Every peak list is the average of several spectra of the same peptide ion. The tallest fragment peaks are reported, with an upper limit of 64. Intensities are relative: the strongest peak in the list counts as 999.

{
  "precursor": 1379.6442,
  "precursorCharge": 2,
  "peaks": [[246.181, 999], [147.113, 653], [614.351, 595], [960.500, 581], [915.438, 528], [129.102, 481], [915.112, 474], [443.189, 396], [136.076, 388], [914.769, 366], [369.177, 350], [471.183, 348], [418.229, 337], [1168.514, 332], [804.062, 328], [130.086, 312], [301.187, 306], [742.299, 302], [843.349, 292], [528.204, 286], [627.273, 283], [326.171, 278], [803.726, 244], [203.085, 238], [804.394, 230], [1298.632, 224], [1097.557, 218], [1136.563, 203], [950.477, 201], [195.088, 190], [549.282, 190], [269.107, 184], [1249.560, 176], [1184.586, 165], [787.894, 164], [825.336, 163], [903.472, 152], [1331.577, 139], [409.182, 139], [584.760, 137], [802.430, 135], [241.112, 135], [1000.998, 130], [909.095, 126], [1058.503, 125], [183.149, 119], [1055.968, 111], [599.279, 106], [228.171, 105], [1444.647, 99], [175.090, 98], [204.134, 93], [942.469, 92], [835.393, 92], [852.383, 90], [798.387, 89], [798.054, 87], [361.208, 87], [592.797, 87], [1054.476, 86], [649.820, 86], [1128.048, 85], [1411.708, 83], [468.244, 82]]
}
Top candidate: MAMHGVDTP[+15.9949]IDYLNSHGTSTPVGDVK - 75%; MAMHGVDTPIDYLNSH[+15.9949]GTSTPVGDVK - 20%
The fragments leave the site open.
Protein: 3-oxoacyl-[acyl-carrier-protein] synthase 1 (fabB, P0A953) | Organism: Escherichia coli
Ions assigned for the first candidate: 129.10 [y1-H2O], 130.09 [y1-NH3], 136.08 [immonium Y], 147.11 [y1], 175.09 [a2], 195.09 [internal HG], 203.09 [b2], 228.17 [y2-H2O], 241.11 [internal MH-CO], 246.18 [y2], 269.11 [internal MH], 361.21 [y3], 369.18 [internal PVGD], 409.18 [internal HGVD], 418.23 [y4], 443.19 [a4], 468.24 [internal PVGDV], 471.18 [b4], 528.20 [b5], 599.28 [a6], 614.35 [y6], 627.27 [b6], 649.82 [y13²⁺], 742.30 [b7], 787.89 [y15²⁺], 802.43 [y8], 825.34 [b8-H2O], 843.35 [b8], 903.47 [y9], 960.50 [y10], 1097.56 [y11], 1184.59 [y12], 1298.63 [y13], 1411.71 [y14]

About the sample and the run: Source organism: Escherichia coli. The fragments were produced by HCD.